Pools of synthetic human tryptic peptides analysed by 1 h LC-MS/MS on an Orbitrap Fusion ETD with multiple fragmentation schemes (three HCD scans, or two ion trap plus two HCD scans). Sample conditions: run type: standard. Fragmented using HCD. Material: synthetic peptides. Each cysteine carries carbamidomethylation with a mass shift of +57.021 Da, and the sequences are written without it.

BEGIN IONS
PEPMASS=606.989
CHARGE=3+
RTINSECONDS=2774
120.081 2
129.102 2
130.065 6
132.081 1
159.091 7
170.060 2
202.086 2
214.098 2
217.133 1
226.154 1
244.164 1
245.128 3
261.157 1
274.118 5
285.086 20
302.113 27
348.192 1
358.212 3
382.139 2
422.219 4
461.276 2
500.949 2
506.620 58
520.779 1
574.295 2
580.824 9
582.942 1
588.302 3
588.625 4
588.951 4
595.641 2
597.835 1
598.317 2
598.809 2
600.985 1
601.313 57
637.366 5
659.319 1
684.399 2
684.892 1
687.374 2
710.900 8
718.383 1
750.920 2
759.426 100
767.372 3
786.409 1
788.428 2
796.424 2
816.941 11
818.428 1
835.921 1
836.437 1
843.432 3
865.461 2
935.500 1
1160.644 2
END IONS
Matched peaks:
m/z 261.157: y2 +NK
m/z 574.295: y5 +QNA
m/z 687.374: y6 +I
m/z 788.428: y7 +T
m/z 935.500: y8 +F
m/z 1160.644: y10 +PK
m/z 580.824: y10++
m/z 637.366: y11++ +L
m/z 710.900: y12++ +F
m/z 759.426: y13++ +P
m/z 506.620: y13+++
m/z 816.941: y14++ +D
m/z 302.113: b2 +WD
m/z 659.319: b5 +PFL
m/z 129.102: y1-H2O
m/z 750.920: y13-NH3++
m/z 274.118: a2
m/z 600.985: p-H2O+++
m/z 601.313: p-NH3+++
m/z 217.133: internal-PF-CO
m/z 226.154: internal-PK
m/z 245.128: internal-PF
m/z 358.212: internal-PFL
m/z 120.081: F immonium
m/z 159.091: W immonium
Top hit: WDPFLPKFTIQNANK - 99%
Molecular formula: C87H127N21O22
Monoisotopic mass: 1817.9465 Da
Intensity explained: 79%
Precursor neutral mass: 1817.945 Da
Order not fixed by the main ion series: P6-K7, Q11-A13, N14-K15